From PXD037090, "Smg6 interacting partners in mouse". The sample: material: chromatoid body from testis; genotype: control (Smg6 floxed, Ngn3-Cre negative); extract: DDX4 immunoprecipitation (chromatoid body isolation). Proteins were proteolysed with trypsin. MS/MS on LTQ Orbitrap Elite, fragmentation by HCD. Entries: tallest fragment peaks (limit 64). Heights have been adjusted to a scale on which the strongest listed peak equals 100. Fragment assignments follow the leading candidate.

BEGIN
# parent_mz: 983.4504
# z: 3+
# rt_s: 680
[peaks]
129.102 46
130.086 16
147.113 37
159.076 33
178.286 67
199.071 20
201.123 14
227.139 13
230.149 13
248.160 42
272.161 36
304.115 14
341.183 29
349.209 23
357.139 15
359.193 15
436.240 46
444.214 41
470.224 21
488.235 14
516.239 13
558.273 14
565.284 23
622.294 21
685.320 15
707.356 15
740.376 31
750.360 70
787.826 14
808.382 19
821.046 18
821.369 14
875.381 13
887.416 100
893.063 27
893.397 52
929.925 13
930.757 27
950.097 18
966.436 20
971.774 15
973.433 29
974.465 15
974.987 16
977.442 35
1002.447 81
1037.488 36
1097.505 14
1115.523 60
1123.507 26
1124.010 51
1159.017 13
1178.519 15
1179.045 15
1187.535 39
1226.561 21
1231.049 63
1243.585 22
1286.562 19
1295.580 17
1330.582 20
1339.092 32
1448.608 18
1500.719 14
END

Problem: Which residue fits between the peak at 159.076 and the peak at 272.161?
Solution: The gap is 113.085, which matches leucine or isoleucine (L/I), residue mass 113.084.

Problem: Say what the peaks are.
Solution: y1 at 147.113 | y2 at 248.160 | y3 at 349.209 | y4 at 436.240 | y5 at 565.284 | y7 at 750.360 | y8 at 887.416 | y8²⁺ at 444.214 | y9 at 1002.447 | y10 at 1115.523 | y10²⁺ at 558.273 | y11 at 1243.585 | y11²⁺ at 622.294 | y13²⁺ at 707.356 | y14 at 1500.719 | y15²⁺ at 808.382 | y17²⁺ at 929.925 | y18²⁺ at 973.433 | y19²⁺ at 1037.488 | y21²⁺ at 1123.507 | y22²⁺ at 1159.017 | y23²⁺ at 1187.535 | y24²⁺ at 1231.049 | y25²⁺ at 1295.580 | y26²⁺ at 1339.092 | y26³⁺ at 893.063 | y27³⁺ at 930.757 | b2 at 159.076 | b3 at 272.161 | b4 at 359.193 | b5 at 488.235 | b10 at 875.381 | b15 at 1448.608 | y1-H2O at 129.102 | y1-NH3 at 130.086 | y2-H2O at 230.149 | y10-H2O at 1097.505 | y11-NH3 at 1226.561 | y23-H2O²⁺ at 1178.519 | y23-NH3²⁺ at 1179.045 | y25-H2O²⁺ at 1286.562 | y26-NH3²⁺ at 1330.582 | b4-H2O at 341.183 | b5-H2O at 470.224 | b8-H2O at 685.320 | b17-H2O²⁺ at 787.826 | prec-H2O³⁺ at 977.442 | int. LS at 201.123 | int. SES at 304.115 | y26³⁺ M+1 at 893.397 | y21²⁺ M+1 at 1124.010

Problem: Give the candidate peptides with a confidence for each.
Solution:
1) TGLSESGAGDKSQDDSGLQLDHGQESTTK, 0.99